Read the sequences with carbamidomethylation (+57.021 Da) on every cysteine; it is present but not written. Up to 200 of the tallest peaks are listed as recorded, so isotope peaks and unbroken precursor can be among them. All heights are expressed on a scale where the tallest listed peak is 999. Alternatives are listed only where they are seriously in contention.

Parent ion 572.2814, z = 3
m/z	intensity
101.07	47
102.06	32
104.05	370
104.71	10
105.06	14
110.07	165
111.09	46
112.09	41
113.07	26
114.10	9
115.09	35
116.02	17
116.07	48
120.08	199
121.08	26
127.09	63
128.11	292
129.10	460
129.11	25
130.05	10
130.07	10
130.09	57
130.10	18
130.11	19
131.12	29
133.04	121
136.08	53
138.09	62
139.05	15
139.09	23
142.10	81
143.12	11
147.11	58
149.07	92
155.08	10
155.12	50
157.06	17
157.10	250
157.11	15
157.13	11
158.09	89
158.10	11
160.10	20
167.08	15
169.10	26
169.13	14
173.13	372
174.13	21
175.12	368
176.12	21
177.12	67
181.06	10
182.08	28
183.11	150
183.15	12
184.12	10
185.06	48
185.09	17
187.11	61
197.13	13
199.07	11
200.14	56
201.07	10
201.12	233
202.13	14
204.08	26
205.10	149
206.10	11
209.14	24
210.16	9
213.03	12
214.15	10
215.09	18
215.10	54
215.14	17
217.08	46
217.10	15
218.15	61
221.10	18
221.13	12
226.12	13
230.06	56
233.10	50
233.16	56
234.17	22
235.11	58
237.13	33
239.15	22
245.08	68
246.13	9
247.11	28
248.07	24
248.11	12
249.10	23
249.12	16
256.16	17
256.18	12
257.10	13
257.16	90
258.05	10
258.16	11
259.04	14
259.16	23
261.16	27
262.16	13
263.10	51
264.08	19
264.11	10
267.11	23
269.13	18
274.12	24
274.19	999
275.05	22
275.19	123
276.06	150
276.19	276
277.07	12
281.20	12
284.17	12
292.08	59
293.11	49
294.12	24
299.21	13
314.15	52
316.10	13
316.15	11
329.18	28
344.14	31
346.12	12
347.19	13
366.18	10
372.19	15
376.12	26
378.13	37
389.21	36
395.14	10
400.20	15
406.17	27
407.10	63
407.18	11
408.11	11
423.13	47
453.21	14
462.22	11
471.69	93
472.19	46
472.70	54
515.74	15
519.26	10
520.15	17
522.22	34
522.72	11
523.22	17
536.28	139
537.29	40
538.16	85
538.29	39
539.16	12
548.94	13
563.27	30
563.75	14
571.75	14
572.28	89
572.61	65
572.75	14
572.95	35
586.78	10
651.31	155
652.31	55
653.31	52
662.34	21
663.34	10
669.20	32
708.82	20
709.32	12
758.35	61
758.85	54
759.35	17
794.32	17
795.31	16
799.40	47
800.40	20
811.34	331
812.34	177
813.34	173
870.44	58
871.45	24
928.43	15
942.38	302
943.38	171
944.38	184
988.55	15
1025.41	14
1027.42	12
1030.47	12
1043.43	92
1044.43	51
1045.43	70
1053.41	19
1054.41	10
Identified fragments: imm E (102.06); imm M (104.05); imm M+i (105.06); imm H (110.07); y1-H2O (129.10); y1-NH3 (130.09); y1 (147.11); b2-NH3 (183.11); b2-NH3+i (184.12); b2 (200.14); y2-NH3 (201.12); y2-NH3+i (202.13); y2 (218.15); b3-H2O (281.20); b3 (299.21); y3-H2O (329.18); y3 (347.19); y7^2 (400.20); y4 (462.22); y5 (563.27); parent^3 (572.28); parent^3+i (572.61); parent^3+2i (572.95); y10^2 (586.78); y11^2 (651.31); y6 (662.34); y6+i (663.34); y12^2 (708.82); y12^2+i (709.32); y13^2 (758.35); y13^2+i (758.85); y13^2+2i (759.35); y7 (799.40); y7+i (800.40); y8 (928.43)
Sequence: AKVDEMLEHVTDEAK, high, 99%
Calculated monoisotopic mass: 1713.8244 Da
Backbone bonds with an ion: 12 of 14
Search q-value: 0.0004
Precursor neutral mass: 1713.822 Da
Order not fixed by the main ion series: A1-K2, M6-L7
Probably mixed in: VTMCDFDVR (2+), giving y1 (175.12); y2 (274.19); y3 (389.21); y4 (536.28); y6 (811.34); y7 (942.38); y8 (1043.43)

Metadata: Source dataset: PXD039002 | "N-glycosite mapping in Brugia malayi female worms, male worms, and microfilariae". The sample material stems from Brugia malayi. Recorded for this sample: material: microfilariae; time: microfilariae; treatment: PNGase F deglycosylation in 18O water; extract: total tryptic peptides (no enrichment). Enzymatic digestion was performed using trypsin. The instrument was Q Exactive, and the fragmentation method was HCD.